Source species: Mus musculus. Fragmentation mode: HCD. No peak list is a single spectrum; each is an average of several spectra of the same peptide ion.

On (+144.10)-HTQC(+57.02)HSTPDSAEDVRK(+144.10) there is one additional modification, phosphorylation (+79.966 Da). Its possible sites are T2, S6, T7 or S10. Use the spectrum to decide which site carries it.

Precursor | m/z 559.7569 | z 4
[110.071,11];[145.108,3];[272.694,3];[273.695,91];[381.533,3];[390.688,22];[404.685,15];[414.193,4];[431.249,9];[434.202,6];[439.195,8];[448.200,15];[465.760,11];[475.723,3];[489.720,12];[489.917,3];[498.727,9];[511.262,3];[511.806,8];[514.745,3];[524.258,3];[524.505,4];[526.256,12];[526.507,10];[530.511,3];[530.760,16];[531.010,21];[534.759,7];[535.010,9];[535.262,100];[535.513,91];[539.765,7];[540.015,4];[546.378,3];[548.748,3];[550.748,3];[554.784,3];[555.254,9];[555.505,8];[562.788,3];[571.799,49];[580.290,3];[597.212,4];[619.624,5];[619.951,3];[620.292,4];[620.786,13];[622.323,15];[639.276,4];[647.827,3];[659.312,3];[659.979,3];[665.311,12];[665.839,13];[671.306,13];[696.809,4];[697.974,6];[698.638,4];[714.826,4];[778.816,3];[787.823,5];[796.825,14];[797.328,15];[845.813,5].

S10 fits y9^3 at 414.193, b7^2 at 498.727 and y9^2 at 620.786; the alternative, T7, fails to. Take b6^2 at 448.200, b7^2 at 498.727 and y9^2 at 620.786: this evidence fits S10 and not S6. Looking at b5^2 at 404.685, b6^2 at 448.200 and b4 at 671.306, the match is with S10, not with T2. The position is S10, as in (+144.10)-HTQC(+57.02)HSTPDS(+79.97)AEDVRK(+144.10).

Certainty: 0.98
Interpreted peaks: 546.378 is y3 | 273.695 is y3^2 | 431.249 is y6^2 | 514.745 is y7^2 | 620.786 is y9^2 | 414.193 is y9^3 | 714.826 is y11^2 | 511.262 is b3 | 671.306 is b4 | 404.685 is b5^2 | 448.200 is b6^2 | 498.727 is b7^2 | 845.813 is b13^2 | 465.760 is y7-H3PO4^2 | 571.799 is y9-H3PO4^2 | 622.323 is y10-H3PO4^2 | 665.839 is y11-H3PO4^2 | 439.195 is b6-H2O^2 | 489.720 is b7-H2O^2 | 639.276 is b10-H3PO4^2 | 796.825 is b13-H3PO4^2 | 535.262 is p-H3PO4^4 | 555.254 is p-H2O^4 | 555.505 is p-NH3^4 | 110.071 is immonium H | 145.108 is intact tag | 535.513 is p-H3PO4^4 iso1 | 797.328 is b13-H3PO4^2 iso1